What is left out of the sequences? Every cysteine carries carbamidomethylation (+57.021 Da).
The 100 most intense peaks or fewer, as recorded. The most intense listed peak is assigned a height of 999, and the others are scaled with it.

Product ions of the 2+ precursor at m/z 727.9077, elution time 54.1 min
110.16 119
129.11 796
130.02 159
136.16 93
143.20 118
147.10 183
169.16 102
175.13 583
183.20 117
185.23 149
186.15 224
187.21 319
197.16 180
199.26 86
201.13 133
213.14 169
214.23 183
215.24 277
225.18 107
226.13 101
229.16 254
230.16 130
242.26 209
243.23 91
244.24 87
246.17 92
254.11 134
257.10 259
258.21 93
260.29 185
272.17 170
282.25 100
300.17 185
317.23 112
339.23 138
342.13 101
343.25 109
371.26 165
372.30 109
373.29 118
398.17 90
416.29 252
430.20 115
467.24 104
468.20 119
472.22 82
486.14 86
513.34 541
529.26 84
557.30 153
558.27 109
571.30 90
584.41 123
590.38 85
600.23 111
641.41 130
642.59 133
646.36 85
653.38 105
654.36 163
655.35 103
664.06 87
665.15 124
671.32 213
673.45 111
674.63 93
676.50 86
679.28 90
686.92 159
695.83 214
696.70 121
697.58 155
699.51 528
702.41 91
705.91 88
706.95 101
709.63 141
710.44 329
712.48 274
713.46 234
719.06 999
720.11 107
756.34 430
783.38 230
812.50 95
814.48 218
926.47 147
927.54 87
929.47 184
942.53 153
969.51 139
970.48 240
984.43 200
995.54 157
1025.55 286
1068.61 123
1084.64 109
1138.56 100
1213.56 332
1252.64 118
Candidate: GQAIRDDGLVIAAR
How sure: 99%
Modified residues: none
Monoisotopic mass: 1453.8001 Da
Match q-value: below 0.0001
From protein: DNA-directed RNA polymerase (SPN3US_0034, G5DEC7)
Residues: 240-253
Neutral mass: 1453.801 Da
Interpreted peaks: [(169.16, "b2-NH3"), (175.13, "y1"), (186.15, "b2"), (229.16, "a3 or y2-NH3"), (246.17, "y2"), (257.10, "b3"), (300.17, "y3-NH3"), (317.23, "y3"), (430.20, "y4"), (513.34, "b10²⁺"), (529.26, "y5"), (641.41, "b6"), (699.51, "y7"), (719.06, "p-H2O²⁺"), (756.34, "b7"), (814.48, "y8"), (926.47, "b9"), (927.54, "b9 isotope"), (929.47, "y9"), (1025.55, "b10"), (1068.61, "y10-NH3"), (1138.56, "b11")]

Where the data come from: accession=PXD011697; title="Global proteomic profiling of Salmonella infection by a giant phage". organism=Salmonella phage SPN3US. Sample details: material: cells; medium: M9CA medium with glucose. Proteins were proteolysed with trypsin. The instrument in this experiment was Orbitrap Fusion Lumos. Fragment tolerance: 0.5 m/z.